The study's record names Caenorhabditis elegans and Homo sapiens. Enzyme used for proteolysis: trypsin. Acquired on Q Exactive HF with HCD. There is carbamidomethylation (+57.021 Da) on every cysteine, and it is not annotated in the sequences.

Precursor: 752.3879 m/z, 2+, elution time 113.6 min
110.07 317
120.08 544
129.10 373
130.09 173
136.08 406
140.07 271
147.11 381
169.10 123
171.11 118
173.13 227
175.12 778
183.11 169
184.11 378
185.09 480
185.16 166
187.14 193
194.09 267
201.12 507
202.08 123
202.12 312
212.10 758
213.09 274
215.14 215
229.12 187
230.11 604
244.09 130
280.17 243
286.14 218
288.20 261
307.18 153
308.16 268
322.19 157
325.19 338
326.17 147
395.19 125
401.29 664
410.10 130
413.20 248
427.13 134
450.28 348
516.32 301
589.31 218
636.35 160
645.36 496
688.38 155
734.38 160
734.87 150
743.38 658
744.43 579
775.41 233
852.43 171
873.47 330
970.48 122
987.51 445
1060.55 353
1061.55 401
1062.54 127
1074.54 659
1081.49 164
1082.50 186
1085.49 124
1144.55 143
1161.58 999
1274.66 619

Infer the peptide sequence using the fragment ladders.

The precursor has m/z 752.3879 and charge 2+, which gives a neutral mass of 1502.761 Da.

We read the y series from the C-terminus, starting from water plus a proton (19.018):
y1 175.12: +156.10 = R
y2 288.20: +113.08 = L/I
y3 401.29: +113.09 = L/I
y4 516.32: +115.03 = D
y5 645.36: +129.04 = E
y6 744.43: +99.07 = V
y7 873.47: +129.04 = E
y8 987.51: +114.04 = N
y9 1074.54: +87.03 = S
y10 1161.58: +87.04 = S
y11 1274.66: +113.08 = L/I
The gap from the last y ion to the whole peptide (MH+) is 229.11, which corresponds to possibly Q + T (order not shown)

These singly charged ions give only part of the sequence: {229.11}LSSNEVEDLLR. L is written for L/I.

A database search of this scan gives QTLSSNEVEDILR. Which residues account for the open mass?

- QT: calculated 229.106, observed 229.11
Peptide mass: 1502.758 Da (calculated).

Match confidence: near certain, 99%
Explained peaks: 175.12: y1, 288.20: y2, 401.29: y3, 516.32: y4, 645.36: y5, 744.43: y6, 873.47: y7, 987.51: y8, 1074.54: y9, 1161.58: y10, 1274.66: y11, 230.11: b2, 970.48: y8-NH3, 1144.55: y10-NH3, 212.10: b2-H2O, 213.09: b2-NH3, 325.19: b3-H2O, 326.17: b3-NH3, 413.20: b4-NH3, 202.12: a2, 743.38: parent-H2O 2+, 173.13: int(LS-CO), 183.11: int(LS-H2O), 187.14: int(TL-CO), 201.12: int(LS), 202.08: int(SN), 215.14: int(TL), 229.12: int(EV), 244.09: int(NE)